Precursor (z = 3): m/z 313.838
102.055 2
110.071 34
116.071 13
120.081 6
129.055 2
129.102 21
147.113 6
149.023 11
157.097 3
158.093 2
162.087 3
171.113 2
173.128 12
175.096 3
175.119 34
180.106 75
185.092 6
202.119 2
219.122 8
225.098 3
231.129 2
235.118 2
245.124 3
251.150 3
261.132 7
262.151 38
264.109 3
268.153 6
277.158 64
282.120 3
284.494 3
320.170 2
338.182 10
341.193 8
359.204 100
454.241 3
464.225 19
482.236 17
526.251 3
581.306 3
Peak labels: 359.204 y3; 180.106 y3(2+); 262.151 y2; 110.071 imm. H; 175.119 y1; 129.102 GV-CO internal; 464.225 b5-H2O; 482.236 b5; 173.128 a2; 338.182 b3; 341.193 y3-H2O; 185.092 PS internal; 157.097 GV internal; 225.098 HS internal; 245.124 y2-NH3; 251.150 LH internal; 264.109 HSG-H2O internal; 282.120 HSG internal; 454.241 a5; 581.306 b6; 158.093 y1-NH3; 320.170 b3-H2O
Peptide: SLHSGVPSR [98%]
Molecular formula: C39H66N14O13
Calculated mass: 938.4934 Da
Cleavages seen: 5 of 8

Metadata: The sample is from Mus musculus. Sample details: material: brain. The proteins were cleaved with trypsin. The peptides were measured on Q Exactive.